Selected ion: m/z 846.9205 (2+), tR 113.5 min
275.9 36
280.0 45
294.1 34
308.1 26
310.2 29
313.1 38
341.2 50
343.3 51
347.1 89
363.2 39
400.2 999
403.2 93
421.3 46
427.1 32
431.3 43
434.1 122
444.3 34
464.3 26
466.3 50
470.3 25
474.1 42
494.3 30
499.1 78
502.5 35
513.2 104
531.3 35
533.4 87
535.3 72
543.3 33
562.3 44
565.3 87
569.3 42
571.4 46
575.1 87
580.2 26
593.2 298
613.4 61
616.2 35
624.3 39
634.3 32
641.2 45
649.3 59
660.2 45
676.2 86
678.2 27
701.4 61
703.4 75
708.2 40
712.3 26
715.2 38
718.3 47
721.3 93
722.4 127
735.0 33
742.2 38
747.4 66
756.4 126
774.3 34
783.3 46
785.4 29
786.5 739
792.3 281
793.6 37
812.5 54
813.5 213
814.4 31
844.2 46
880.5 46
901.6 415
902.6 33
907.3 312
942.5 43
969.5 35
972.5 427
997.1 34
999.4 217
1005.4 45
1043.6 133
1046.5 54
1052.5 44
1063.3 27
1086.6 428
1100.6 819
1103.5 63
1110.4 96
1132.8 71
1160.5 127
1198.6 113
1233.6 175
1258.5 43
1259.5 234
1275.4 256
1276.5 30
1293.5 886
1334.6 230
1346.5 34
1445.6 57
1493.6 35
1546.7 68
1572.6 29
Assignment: ADC[+57.0215]FVGAADPGVVSVTK
Conf.: 99%
PTMs: carbamidomethylation on C3
Monoisotopic mass: 1691.8189 Da
Precursor mass error: +4.5 ppm
Cleavages seen: 10 of 16
Observed mass: 1691.826 Da
Residues the ladder does not order: A1-F4, P10-V12, S14-V15
Peak identities: 434.1 -> y4 | 533.4 -> y5 | 786.5 -> y8 | 901.6 -> y9 | 972.5 -> y10 | 1043.6 -> y11 | 1100.6 -> y12 | 494.3 -> b4 | 593.2 -> b5 | 721.3 -> b7 | 792.3 -> b8 | 907.3 -> b9 | 1160.5 -> b12 | 1259.5 -> b13 | 1445.6 -> b15 | 1546.7 -> b16 | 513.2 -> y11-H2O++ | 575.1 -> b5-H2O | 774.3 -> b8-H2O | 565.3 -> a5 | 347.1 -> b3 or y3 | 902.6 -> y9 M+1

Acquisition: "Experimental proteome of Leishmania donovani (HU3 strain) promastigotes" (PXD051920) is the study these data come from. The biological material was derived from Leishmania donovani. The sample: strain: HU3; material: promastigote cells; time: mid-logarithmic growth phase; medium: RPMI with 10% fetal bovine serum and hemin. Proteolytic enzyme: trypsin. Instrument for these spectra: LTQ Orbitrap Velos. Low-resolution MS/MS; allow 0.5 m/z on fragment masses.